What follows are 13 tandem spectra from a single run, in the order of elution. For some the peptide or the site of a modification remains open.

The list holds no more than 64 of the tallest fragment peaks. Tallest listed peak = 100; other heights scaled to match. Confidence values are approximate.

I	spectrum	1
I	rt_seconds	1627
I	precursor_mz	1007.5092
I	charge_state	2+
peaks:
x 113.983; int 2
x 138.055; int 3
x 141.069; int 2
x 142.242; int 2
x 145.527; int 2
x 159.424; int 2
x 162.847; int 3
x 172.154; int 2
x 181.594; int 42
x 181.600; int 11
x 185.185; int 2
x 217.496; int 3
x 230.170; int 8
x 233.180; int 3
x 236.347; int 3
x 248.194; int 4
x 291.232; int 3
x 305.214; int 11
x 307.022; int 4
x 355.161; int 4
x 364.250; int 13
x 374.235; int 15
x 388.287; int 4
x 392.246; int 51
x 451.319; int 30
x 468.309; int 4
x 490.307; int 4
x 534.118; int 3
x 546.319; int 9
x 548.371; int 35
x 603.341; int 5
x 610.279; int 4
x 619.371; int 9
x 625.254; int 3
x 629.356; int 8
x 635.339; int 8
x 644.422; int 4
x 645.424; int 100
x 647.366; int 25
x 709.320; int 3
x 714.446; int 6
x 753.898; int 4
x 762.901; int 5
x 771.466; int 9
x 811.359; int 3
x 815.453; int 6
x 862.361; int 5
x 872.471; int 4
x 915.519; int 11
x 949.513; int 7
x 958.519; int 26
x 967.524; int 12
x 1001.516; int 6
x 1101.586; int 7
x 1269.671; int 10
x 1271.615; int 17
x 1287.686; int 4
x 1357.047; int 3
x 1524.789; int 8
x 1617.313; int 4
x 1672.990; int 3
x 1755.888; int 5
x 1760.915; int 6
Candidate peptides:
- [+304.2071]-SPGTPAGEGSGS[+79.9663]PPK[+304.2071] | high
Theoretical neutral mass: 2013.0065 Da; Precursor error: -1.3 ppm; Bond coverage: 9 of 14; Taxon: Mus musculus
Ion assignments: 645.424 is y3 | 392.246 is b1 | 548.371 is y2 | 451.319 is y1 | 958.519 is precursor-98^2 | 647.366 is b4 | 1271.615 is b12-98 | 364.250 is a1 | 305.214 is tag ion | 915.519 is y7-98 | 1269.671 is y11-98 | 619.371 is a4 | 546.319 is b3 | 771.466 is y5-98 | 635.339 is y11-98^2 | 1524.789 is y14-98 | 629.356 is b4-18 | 1101.586 is y9-98 | 714.446 is y4-98 | 1001.516 is b8 | 815.453 is b6 | 762.901 is y14-98^2 | 355.161 is int. PAGE | 872.471 is b7

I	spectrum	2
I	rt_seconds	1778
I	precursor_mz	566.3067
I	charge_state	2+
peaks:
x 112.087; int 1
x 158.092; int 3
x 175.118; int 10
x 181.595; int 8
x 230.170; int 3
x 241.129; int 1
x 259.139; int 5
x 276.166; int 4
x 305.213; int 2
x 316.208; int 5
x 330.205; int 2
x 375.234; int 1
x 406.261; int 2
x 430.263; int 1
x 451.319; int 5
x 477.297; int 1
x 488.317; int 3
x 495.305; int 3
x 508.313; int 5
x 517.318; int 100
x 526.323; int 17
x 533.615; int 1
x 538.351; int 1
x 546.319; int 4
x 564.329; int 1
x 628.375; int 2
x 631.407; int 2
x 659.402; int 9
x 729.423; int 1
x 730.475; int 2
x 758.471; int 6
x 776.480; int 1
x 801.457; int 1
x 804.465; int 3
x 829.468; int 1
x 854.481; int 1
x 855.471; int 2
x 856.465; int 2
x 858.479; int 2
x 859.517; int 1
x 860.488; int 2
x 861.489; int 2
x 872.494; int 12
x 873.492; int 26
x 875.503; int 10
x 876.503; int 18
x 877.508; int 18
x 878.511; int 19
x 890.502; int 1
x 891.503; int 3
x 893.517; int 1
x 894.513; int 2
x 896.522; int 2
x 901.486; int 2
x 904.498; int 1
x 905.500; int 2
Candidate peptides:
- [+304.2071]-TAS[+79.9663]LVTR | high
Theoretical neutral mass: 1130.6021 Da; Precursor error: -2.9 ppm; Bond coverage: 6 of 6; Taxon: Mus musculus
Ion assignments: 517.318 is precursor-98^2 | 175.118 is y1 | 659.402 is b4-98 | 758.471 is b5-98 | 259.139 is y2-17 | 546.319 is b3-98 | 276.166 is y2 | 488.317 is y4 | 158.092 is y1-17 | 305.213 is tag ion | 628.375 is y6-98 | 406.261 is b1 | 859.517 is b6-98 | 375.234 is y3 | 112.087 is imm. R-17 | 477.297 is b2

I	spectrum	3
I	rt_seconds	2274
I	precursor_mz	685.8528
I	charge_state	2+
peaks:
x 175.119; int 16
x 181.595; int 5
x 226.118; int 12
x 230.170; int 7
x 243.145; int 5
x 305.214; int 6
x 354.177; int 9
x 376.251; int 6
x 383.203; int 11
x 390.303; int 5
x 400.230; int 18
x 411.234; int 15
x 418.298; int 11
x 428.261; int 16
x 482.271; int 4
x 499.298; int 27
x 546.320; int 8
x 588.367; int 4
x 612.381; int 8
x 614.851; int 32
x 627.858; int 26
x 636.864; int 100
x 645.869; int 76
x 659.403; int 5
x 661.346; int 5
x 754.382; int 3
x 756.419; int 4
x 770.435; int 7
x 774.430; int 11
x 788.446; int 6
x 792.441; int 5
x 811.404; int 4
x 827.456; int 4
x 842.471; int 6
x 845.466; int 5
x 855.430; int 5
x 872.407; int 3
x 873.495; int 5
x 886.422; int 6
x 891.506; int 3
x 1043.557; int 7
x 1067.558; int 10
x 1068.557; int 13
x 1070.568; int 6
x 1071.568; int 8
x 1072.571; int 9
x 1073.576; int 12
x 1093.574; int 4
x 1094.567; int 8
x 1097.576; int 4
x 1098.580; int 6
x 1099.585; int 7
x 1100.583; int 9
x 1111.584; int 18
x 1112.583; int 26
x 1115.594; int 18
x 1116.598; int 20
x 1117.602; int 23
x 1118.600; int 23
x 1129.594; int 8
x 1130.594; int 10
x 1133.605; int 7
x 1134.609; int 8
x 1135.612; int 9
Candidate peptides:
- [+304.2071]-GS[+79.9663]TELVPGAR | fairly high
- [+304.2071]-LT[+79.9663]SGEAPGVR | very low
Another sequence also explains some of the peaks.
Theoretical neutral mass: 1369.6927 Da; Precursor error: -1.2 ppm; Bond coverage: 5 of 9; Taxon: Mus musculus
Ion assignments (first sequence): 636.864 is precursor-98^2 | 499.298 is y5 | 400.230 is y4 | 175.119 is y1 | 226.118 is int. PGA | 774.430 is b5-98 | 383.203 is y4-17 | 612.381 is y6 | 305.214 is tag ion | 842.471 is y8 | 661.346 is b4-98 | 873.495 is b6-98 | 482.271 is y5-17 | 872.407 is b5

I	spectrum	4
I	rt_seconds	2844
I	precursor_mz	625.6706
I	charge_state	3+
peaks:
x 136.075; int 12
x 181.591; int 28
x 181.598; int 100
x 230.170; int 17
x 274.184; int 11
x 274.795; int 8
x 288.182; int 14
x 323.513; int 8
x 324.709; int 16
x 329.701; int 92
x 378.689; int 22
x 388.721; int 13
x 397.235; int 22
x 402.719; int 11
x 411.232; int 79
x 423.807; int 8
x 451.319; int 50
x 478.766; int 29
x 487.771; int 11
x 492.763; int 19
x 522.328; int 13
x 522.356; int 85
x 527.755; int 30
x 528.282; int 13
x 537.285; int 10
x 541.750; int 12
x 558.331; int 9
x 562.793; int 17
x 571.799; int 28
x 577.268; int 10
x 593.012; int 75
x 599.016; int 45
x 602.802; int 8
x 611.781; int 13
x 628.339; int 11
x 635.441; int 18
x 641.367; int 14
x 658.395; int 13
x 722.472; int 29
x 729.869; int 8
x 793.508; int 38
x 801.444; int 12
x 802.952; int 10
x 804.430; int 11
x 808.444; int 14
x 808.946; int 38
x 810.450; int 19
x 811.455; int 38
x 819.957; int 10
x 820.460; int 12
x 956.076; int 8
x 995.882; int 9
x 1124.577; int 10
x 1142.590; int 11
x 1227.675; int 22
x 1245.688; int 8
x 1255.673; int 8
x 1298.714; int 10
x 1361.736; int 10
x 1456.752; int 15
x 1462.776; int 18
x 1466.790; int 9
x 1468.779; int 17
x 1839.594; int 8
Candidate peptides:
- [+304.2071]-RNT[+79.9663]YYASIAK[+304.2071] | high
Theoretical neutral mass: 1873.9948 Da; Precursor error: -2.6 ppm; Bond coverage: 7 of 9; Taxon: Mus musculus
Ion assignments: 329.701 is b3-98^2 | 522.356 is y2 | 411.232 is b4-98^2 | 593.012 is precursor-98^3 | 451.319 is y1 | 793.508 is y5 | 722.472 is y4 | 571.799 is b7-98^2 | 378.689 is b3^2 | 492.763 is b5-98^2 | 635.441 is y3 | 288.182 is b2^2 | 528.282 is b6-98^2 | 611.781 is b7-18^2 | 658.395 is b3-98 | 541.750 is b5^2 | 136.075 is imm. Y | 628.339 is b8-98^2 | 1142.590 is b7-98 | 577.268 is b6^2 | 558.331 is b2-17 | 1255.673 is b8-98

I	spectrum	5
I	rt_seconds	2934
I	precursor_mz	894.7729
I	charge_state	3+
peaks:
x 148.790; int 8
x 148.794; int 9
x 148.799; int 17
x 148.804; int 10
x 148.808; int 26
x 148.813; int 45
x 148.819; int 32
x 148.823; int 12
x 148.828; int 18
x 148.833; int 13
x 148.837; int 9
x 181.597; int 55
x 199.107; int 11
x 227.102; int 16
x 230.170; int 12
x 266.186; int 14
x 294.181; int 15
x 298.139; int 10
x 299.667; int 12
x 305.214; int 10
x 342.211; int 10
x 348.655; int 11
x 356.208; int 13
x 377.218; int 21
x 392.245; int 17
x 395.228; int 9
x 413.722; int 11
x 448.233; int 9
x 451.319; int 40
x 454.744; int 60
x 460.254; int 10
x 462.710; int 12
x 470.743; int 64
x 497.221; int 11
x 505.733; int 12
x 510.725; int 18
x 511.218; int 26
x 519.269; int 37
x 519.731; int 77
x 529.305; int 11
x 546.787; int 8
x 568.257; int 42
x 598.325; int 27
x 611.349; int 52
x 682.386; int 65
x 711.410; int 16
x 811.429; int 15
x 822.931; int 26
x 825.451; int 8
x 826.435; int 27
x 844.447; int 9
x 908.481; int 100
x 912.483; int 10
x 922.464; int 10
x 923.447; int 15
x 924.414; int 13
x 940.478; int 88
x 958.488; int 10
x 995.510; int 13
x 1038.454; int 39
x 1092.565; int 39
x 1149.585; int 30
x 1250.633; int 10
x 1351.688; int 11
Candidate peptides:
- [+304.2071]-SHS[+79.9663]LDNPPVTTGPSPEAC[+57.0215]K[+304.2071] | high
Theoretical neutral mass: 2681.3017 Da; Precursor error: -1.8 ppm; Bond coverage: 16 of 18; Taxon: Mus musculus
Ion assignments: 908.481 is y5 | 940.478 is b6-98 | 519.731 is b6^2 | 682.386 is y3 | 470.743 is b6-98^2 | 454.744 is y5^2 | 611.349 is y2 | 568.257 is b7^2 | 451.319 is y1 | 1038.454 is b6 | 1092.565 is y7 | 519.269 is b7-98^2 | 1149.585 is y8 | 826.435 is b5-98 | 598.325 is b3-98 | 511.218 is b6-17^2 | 822.931 is y13^2 | 510.725 is b6-18^2 | 392.245 is b1 | 227.102 is int. PE | 711.410 is b4-98 | 811.429 is y4 | 294.181 is int. PPV | 924.414 is b5 | 356.208 is b4-98^2 | 995.510 is y6 | 462.710 is b5^2 | 299.667 is b3-98^2 | 413.722 is b5-98^2 | 348.655 is b3^2 | 199.107 is int. PE-28 | 1351.688 is y10 | 529.305 is b2 | 305.214 is tag ion | 1250.633 is y9 | 298.139 is int. PEA | 395.228 is int. PPVT | 546.787 is y7^2

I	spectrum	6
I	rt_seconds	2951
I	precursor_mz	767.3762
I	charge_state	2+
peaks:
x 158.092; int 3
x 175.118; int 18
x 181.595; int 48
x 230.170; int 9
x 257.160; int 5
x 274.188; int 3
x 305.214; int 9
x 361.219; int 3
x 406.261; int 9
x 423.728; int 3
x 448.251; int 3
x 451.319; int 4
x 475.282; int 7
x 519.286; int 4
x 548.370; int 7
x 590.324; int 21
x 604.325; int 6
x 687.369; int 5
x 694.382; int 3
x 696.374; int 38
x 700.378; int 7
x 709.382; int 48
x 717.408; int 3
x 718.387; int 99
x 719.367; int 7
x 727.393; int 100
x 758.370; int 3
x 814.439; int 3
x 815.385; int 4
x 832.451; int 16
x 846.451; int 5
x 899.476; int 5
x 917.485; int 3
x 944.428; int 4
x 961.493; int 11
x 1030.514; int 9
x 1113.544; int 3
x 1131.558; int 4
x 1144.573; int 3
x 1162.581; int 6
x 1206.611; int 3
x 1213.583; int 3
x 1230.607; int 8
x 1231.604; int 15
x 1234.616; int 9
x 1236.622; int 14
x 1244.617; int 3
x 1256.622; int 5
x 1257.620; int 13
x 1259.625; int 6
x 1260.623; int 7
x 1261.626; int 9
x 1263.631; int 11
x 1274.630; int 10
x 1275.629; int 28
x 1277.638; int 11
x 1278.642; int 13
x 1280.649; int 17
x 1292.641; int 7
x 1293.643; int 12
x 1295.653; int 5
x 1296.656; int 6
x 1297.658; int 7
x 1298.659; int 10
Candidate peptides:
- [+304.2071]-TS[+79.9663]ELEAASSVR | high
Theoretical neutral mass: 1532.7408 Da; Precursor error: -1.9 ppm; Bond coverage: 10 of 10; Taxon: Mus musculus
Ion assignments: 718.387 is precursor-98^2 | 590.324 is y6 | 175.118 is y1 | 832.451 is y8 | 961.493 is y9 | 1030.514 is y10-98 | 406.261 is b1 | 305.214 is tag ion | 719.367 is y7 | 475.282 is b2-98 | 604.325 is b3-98 | 1162.581 is b9-98 | 257.160 is y2-17 | 846.451 is b5-98 | 519.286 is y5 | 944.428 is b5 | 815.385 is b4 | 448.251 is y4 | 758.370 is precursor-18^2 | 361.219 is y3 | 158.092 is y1-17 | 717.408 is b4-98 | 814.439 is y8-18 | 274.188 is y2 | 917.485 is b6-98

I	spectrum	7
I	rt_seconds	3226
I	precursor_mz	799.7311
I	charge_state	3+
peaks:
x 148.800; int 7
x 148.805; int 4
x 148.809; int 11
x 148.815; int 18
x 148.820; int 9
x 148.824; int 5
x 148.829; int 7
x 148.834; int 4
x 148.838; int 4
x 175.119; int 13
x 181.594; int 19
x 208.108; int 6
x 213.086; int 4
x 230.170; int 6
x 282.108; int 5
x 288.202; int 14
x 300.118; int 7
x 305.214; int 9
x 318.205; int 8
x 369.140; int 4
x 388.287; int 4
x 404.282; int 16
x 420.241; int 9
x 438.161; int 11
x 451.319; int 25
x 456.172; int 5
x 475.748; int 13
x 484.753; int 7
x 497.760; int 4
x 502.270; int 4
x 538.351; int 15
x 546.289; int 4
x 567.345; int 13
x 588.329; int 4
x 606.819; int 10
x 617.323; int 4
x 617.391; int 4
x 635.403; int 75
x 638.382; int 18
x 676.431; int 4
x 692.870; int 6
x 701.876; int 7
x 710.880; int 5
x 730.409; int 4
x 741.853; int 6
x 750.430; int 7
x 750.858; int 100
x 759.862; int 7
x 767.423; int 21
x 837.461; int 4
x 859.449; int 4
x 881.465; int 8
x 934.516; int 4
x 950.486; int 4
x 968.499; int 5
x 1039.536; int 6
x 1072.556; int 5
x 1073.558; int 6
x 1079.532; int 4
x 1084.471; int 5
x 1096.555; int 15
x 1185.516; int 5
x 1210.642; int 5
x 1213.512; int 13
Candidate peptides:
- [+304.2071]-VYAENSAGLSS[+79.9663]PSDPSK[+304.2071] | fairly high
- [+304.2071]-VYAENSAGLS[+79.9663]SPSDPSK[+304.2071] | very low
Positional isomers that this scan does not fully resolve.
Theoretical neutral mass: 2396.1758 Da; Precursor error: -1.8 ppm; Bond coverage: 14 of 16; Taxon: Mus musculus
Ion assignments (first sequence): 635.403 is y3 | 451.319 is y1 | 767.423 is b4 | 638.382 is b3 | 404.282 is b1 | 1096.555 is b8 | 538.351 is y2 | 567.345 is b2 | 305.214 is tag ion | 318.205 is y3^2 | 881.465 is b5 | 300.118 is int. PSD | 750.430 is y4 | 1039.536 is b7 | 282.108 is int. PSD-18 | 968.499 is b6 | 934.516 is y6 | 837.461 is y5 | 617.391 is y3-18 | 502.270 is y7-98^2 | 1079.532 is b8-17 | 950.486 is b6-18

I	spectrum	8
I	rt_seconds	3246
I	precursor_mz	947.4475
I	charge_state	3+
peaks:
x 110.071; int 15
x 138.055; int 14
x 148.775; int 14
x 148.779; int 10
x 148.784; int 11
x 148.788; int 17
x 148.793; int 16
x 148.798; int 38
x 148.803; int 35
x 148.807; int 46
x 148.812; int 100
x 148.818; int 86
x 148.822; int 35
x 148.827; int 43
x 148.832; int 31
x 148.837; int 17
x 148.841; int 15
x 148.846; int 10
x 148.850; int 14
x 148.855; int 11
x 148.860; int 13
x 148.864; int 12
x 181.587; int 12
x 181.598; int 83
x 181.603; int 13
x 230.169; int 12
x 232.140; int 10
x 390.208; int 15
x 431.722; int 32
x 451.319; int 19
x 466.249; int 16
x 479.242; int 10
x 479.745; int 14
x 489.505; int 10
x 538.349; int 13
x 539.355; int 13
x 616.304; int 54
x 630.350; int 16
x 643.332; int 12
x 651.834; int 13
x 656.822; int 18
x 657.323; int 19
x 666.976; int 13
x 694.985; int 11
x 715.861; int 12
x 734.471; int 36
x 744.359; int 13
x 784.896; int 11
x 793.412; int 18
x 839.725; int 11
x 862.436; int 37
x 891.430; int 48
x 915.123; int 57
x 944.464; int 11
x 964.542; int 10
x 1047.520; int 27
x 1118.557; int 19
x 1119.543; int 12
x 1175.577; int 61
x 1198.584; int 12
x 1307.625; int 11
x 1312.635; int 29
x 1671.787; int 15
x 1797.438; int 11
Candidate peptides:
- [+304.2071]-THSYS[+79.9663]PLETQHGAGVFQPESAGR | high
Theoretical neutral mass: 2839.3251 Da; Precursor error: -1.6 ppm; Bond coverage: 11 of 22; Taxon: Mus musculus
Ion assignments: 1175.577 is y12 | 616.304 is y6 | 891.430 is y8 | 862.436 is b5-98 | 431.722 is b5-98^2 | 1312.635 is y13 | 1047.520 is y10 | 1118.557 is y11 | 657.323 is y13^2 isotope | 656.822 is y13^2 | 793.412 is b4 | 630.350 is b3 | 110.071 is imm. H | 390.208 is y4 | 744.359 is y7 | 651.834 is b9-98^2 | 715.861 is b10-98^2 | 232.140 is y2

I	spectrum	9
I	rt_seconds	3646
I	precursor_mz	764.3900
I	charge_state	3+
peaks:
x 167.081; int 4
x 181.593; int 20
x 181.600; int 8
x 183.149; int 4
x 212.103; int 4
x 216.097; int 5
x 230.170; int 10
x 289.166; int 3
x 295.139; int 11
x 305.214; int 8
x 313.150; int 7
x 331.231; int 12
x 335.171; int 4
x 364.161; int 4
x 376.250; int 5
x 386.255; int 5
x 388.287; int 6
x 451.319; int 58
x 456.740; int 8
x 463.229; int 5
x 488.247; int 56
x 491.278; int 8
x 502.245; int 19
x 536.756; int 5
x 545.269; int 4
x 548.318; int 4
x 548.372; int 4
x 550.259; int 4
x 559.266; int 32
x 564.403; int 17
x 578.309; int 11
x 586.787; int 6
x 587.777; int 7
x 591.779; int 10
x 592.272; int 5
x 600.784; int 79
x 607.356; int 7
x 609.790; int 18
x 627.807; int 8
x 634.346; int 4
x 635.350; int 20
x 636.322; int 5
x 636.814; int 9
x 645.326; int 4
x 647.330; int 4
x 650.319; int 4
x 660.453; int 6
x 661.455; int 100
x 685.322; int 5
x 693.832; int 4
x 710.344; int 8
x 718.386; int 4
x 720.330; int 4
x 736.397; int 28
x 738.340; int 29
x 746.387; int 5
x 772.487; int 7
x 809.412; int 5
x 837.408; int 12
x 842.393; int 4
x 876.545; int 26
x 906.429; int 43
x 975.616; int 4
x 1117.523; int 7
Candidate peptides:
- [+304.2071]-ADSC[+57.0215]VS[+79.9663]PNTVSQPLK[+304.2071] | high
Theoretical neutral mass: 2290.1525 Da; Precursor error: -1.9 ppm; Bond coverage: 10 of 14; Taxon: Mus musculus
Ion assignments: 661.455 is y3 | 451.319 is y1 | 906.429 is b6-98 | 738.340 is b4 | 876.545 is y5 | 564.403 is y2 | 837.408 is b5 | 331.231 is y3^2 | 295.139 is int. PNT-18 | 578.309 is b3 | 491.278 is b2 | 710.344 is a4 | 305.214 is tag ion | 772.487 is y4-17 | 313.150 is int. PNT | 1117.523 is b8-98 | 809.412 is a5 | 376.250 is b1 | 216.097 is int. NT | 720.330 is b4-18 | 212.103 is int. PN | 975.616 is y6

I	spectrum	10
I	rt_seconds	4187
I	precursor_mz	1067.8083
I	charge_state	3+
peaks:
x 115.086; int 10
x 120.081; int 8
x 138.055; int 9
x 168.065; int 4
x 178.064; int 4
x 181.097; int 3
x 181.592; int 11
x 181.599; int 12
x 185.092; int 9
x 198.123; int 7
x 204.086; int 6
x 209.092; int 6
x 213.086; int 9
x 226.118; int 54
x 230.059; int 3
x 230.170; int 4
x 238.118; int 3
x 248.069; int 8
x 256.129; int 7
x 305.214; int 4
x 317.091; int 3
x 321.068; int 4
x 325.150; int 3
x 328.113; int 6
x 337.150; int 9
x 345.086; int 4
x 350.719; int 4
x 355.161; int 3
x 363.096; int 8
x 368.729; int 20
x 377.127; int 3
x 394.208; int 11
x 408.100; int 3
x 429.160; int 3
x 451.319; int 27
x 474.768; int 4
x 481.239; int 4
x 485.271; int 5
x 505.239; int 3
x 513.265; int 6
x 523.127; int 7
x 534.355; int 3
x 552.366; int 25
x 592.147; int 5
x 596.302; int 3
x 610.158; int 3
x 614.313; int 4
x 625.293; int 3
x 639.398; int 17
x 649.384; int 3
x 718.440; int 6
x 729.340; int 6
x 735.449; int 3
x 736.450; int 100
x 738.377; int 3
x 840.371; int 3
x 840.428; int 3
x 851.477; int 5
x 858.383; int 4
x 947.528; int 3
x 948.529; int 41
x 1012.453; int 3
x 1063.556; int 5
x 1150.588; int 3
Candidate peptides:
- [+42.0106]-AEPQPASSGLTDETAFSC[+57.0215]C[+57.0215]SDPDPSTK[+304.2071] | fairly high
Theoretical neutral mass: 3200.4086 Da; Precursor error: -1.7 ppm; Bond coverage: 8 of 26; Taxon: Mus musculus
Ion assignments: 736.450 is y4 | 226.118 is int. PQ | 948.529 is y6 | 451.319 is y1 | 552.366 is y2 | 368.729 is y4^2 | 639.398 is y3 | 394.208 is int. PQPA | 337.150 is int. EPQ-18 | 213.086 is int. DP | 185.092 is int. PS | 363.096 is int. C[+57.0215]SD | 120.081 is imm. F | 248.069 is int. SC[+57.0215] | 523.127 is int. C[+57.0215]C[+57.0215]SD | 198.123 is int. PQ-28 | 256.129 is int. PAS | 718.440 is y4-18 | 328.113 is int. DPD | 513.265 is int. PASSGL | 851.477 is y5 | 1063.556 is y7 | 474.768 is y6^2 | 305.214 is tag ion | 321.068 is int. C[+57.0215]C[+57.0215] | 481.239 is int. PQPAS | 345.086 is int. C[+57.0215]SD-18 | 534.355 is y2-18 | 230.059 is int. SC[+57.0215]-18 | 1150.588 is y8 | 408.100 is int. SC[+57.0215]C[+57.0215] | 355.161 is int. EPQ | 238.118 is int. PAS-18

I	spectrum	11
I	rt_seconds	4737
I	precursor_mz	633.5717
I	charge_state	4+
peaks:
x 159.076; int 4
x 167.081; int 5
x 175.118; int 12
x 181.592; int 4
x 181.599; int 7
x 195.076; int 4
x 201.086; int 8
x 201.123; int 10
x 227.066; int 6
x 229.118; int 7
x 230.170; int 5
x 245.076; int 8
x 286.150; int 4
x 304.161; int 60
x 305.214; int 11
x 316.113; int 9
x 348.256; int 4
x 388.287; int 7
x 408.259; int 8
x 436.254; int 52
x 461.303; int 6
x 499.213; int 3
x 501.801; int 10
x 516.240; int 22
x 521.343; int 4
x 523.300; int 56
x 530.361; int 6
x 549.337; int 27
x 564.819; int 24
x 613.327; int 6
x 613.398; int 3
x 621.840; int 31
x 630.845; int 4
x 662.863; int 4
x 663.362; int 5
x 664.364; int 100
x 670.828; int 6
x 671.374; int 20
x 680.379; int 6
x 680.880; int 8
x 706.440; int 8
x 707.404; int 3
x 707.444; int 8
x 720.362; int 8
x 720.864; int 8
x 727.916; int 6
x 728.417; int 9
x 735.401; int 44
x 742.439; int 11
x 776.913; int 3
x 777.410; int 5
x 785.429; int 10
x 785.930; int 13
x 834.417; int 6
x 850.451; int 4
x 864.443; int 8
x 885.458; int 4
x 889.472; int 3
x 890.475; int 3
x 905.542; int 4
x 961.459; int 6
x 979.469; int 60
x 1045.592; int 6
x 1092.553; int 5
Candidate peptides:
- [+304.2071]-MLDAEDIVNT[+79.9663]PK[+304.2071]PDER | high
Theoretical neutral mass: 2530.2636 Da; Precursor error: -2.3 ppm; Bond coverage: 12 of 15; Taxon: Mus musculus
Ion assignments: 664.364 is b3 | 304.161 is y2 | 979.469 is b6 | 523.300 is y6^2 | 436.254 is b1 | 735.401 is b4 | 621.840 is y8-98^2 | 549.337 is b2 | 564.819 is y7-98^2 | 516.240 is y4 | 671.374 is y9-98^2 | 785.930 is y11-98^2 isotope | 175.118 is y1 | 305.214 is tag ion | 742.439 is int. PK[+304.2071]PD | 201.123 is int. LD-28 | 785.429 is y11-98^2 | 728.417 is y10-98^2 isotope | 316.113 is int. DAE | 864.443 is b5 | 720.864 is y9^2 isotope | 720.362 is y9^2 | 201.086 is int. AE | 245.076 is int. ED | 408.259 is a1 | 229.118 is int. LD | 1045.592 is y6 | 727.916 is y10-98^2 | 670.828 is y8^2 | 227.066 is int. ED-18 | 961.459 is b6-18 | 834.417 is y11^2 | 530.361 is int. PK[+304.2071] | 1092.553 is b7 | 286.150 is y2-18 | 521.343 is a2 | 499.213 is y4-17 | 707.404 is a4

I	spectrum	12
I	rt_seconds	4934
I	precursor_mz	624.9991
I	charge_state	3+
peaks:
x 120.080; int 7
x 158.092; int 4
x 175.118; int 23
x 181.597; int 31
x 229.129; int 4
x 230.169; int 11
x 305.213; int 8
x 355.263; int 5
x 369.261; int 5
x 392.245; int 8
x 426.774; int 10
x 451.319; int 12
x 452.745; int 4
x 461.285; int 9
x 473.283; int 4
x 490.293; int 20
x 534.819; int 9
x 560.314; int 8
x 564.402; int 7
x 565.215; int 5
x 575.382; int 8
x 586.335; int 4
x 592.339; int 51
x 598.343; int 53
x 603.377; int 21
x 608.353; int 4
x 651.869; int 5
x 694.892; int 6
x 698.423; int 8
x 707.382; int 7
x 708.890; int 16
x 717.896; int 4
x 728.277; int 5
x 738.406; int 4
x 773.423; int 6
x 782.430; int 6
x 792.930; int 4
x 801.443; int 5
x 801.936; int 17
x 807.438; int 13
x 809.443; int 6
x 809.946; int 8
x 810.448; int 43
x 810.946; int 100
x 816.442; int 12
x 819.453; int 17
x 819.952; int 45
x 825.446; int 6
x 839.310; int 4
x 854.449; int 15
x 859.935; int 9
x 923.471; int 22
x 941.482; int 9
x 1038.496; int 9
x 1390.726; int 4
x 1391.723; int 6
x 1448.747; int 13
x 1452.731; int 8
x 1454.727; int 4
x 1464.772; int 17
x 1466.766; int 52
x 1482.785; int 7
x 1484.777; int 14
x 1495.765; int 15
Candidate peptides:
- [+304.2071]-K[+304.2071]DS[+79.9663]FFSNIAR | high
Theoretical neutral mass: 1871.9792 Da; Precursor error: -2.0 ppm; Bond coverage: 7 of 9; Taxon: Mus musculus
Ion assignments: 592.339 is precursor-98^3 | 175.118 is y1 | 923.471 is y8-98 | 708.890 is b7-98^2 | 854.449 is y7 | 426.774 is b2^2 | 461.285 is b3-98^2 | 534.819 is b4-98^2 | 1038.496 is y9-98 | 560.314 is y5 | 305.213 is tag ion | 707.382 is y6 | 120.080 is imm. F | 651.869 is b6-98^2 | 369.261 is b1^2 | 608.353 is b5-98^2 | 229.129 is y2-17 | 158.092 is y1-17 | 473.283 is y4

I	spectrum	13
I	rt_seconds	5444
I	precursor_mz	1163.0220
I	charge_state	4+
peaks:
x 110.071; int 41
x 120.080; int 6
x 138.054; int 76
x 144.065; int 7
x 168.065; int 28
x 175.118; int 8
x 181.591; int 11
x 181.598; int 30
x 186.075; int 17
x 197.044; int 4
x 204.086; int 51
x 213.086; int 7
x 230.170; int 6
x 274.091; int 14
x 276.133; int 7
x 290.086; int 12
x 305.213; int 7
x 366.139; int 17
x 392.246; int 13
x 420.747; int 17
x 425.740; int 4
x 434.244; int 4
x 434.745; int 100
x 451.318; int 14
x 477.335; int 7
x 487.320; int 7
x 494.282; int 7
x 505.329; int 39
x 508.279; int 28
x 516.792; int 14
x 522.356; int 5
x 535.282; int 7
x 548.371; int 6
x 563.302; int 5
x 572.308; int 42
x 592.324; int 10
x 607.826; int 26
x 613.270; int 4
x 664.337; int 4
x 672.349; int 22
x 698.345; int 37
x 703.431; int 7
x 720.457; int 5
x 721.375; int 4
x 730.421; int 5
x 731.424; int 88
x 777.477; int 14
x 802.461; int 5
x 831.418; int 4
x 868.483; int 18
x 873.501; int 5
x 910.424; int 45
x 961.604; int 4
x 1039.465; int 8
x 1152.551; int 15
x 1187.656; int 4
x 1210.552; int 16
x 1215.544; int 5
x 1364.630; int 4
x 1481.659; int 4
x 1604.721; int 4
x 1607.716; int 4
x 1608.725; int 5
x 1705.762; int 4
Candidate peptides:
- [+304.2071]-SLPEHFQAEPY[+79.9663]GLEDDTRSLAADDEGGPDLEPDYSTATR | low
- [+304.2071]-SLPEHFQAEPYGLEDDTRS[+79.9663]LAADDEGGPDLEPDYSTATR | very low
- [+304.2071]-SLPEHFQAEPYGLEDDT[+79.9663]RSLAADDEGGPDLEPDYSTATR | very low
Positional isomers that this scan does not fully resolve.
Taxon: Mus musculus
Ion assignments (first sequence): 434.745 is b5^2 | 731.424 is b4 | 910.424 is y8 | 572.308 is b7^2 | 110.071 is imm. H | 505.329 is b2 | 698.345 is y6 | 508.279 is b6^2 | 607.826 is b8^2 | 672.349 is b9^2 | 868.483 is b5 | 1210.552 is y23-17^2 | 1152.551 is y10 | 392.246 is b1 | 1039.465 is y9 | 175.118 is y1 | 703.431 is a4 | 477.335 is a2 | 305.213 is tag ion | 213.086 is int. PD | 276.133 is int. FQ | 487.320 is b2-18 | 535.282 is y5 | 120.080 is imm. F | 1608.725 is y15 isotope | 563.302 is b7-18^2 | 1607.716 is y15 | 425.740 is b5-18^2 | 1364.630 is y12

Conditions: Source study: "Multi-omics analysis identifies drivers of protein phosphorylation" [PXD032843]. Organism(s): Mus musculus. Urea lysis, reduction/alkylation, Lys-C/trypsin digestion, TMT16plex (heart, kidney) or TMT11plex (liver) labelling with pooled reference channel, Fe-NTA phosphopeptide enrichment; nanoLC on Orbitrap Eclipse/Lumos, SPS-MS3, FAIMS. Experimental condition: strain: Collaborative Cross strains (mixed in multiplex); material: heart; treatment: fasted 6 hours; extract: Fe-NTA phosphopeptide enrichment; multiplexed samples: male and female mice of 58 Collaborative Cross strains plus pooled reference. The proteins were cleaved with trypsin. The fragments were produced by HCD.